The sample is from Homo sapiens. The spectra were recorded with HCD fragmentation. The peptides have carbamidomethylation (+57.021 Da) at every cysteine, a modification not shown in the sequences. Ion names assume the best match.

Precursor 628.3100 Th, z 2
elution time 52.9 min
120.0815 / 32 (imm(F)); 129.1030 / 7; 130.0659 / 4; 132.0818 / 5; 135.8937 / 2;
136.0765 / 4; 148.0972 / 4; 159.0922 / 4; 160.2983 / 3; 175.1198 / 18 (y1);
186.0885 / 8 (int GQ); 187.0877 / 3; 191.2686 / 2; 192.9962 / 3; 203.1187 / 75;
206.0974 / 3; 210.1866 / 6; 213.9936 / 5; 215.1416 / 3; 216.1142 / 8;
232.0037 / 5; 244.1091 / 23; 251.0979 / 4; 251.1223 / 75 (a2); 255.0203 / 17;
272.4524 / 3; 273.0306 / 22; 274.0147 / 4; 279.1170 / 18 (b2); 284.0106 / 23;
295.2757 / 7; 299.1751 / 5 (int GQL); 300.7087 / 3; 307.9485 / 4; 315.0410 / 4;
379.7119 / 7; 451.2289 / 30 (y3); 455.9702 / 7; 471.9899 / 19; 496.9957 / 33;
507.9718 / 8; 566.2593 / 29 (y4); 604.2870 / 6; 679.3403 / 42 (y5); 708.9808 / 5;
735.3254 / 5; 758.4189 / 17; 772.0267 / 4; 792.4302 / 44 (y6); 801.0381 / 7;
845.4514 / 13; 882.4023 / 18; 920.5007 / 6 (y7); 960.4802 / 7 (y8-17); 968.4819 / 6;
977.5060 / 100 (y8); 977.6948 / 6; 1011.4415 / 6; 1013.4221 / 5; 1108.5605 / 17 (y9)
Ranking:
1. FMGQLLDFER 90%
Modifications: none; Molecular formula: C57H86N14O16S; Calculated monoisotopic mass: 1254.6067 Da; Precursor mass error: -1.0 ppm; Share of listed intensity explained: 50%; Bonds covered: 8 of 9; Precursor neutral mass: 1254.605 Da; Stretches of unproven order: F8-E9